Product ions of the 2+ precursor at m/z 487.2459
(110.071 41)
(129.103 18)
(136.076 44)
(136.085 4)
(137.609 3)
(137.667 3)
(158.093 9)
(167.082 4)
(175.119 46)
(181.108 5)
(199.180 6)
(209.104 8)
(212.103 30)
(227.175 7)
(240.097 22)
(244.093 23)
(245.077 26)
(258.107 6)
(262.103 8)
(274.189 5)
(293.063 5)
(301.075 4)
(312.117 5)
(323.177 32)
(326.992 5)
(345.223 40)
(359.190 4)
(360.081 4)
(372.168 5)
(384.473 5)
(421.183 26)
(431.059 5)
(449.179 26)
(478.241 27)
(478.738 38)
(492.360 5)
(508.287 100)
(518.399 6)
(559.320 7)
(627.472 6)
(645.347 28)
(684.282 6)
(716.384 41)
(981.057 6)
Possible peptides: {"QEAHYAVR": "firm, 99%"}
Modifications: none; Calculated monoisotopic mass: 972.4777 Da; Error: -0.5 ppm; Bonds covered: 6 of 7; Taxon: Homo sapiens; Precursor neutral mass: 972.477 Da; Residues whose order the peaks leave open: Q1-E2
Marked peaks:
- imm. H, 110.071
- imm. Y, 136.076
- y1-NH3, 158.093
- y1, 175.119
- internal-AH-CO, 181.108
- internal-AH, 209.104
- b2-H2O, 240.097
- b2, 258.107
- y2, 274.189
- b3-NH3, 312.117
- y5 2+, 323.177
- y3, 345.223
- internal-AHY, 372.168
- b4-NH3, 449.179
- prec-H2O 2+, 478.241
- prec-NH3 2+, 478.738
- y4, 508.287
- y5, 645.347
- y6, 716.384

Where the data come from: Source species: Homo sapiens. The data were collected using HCD fragmentation.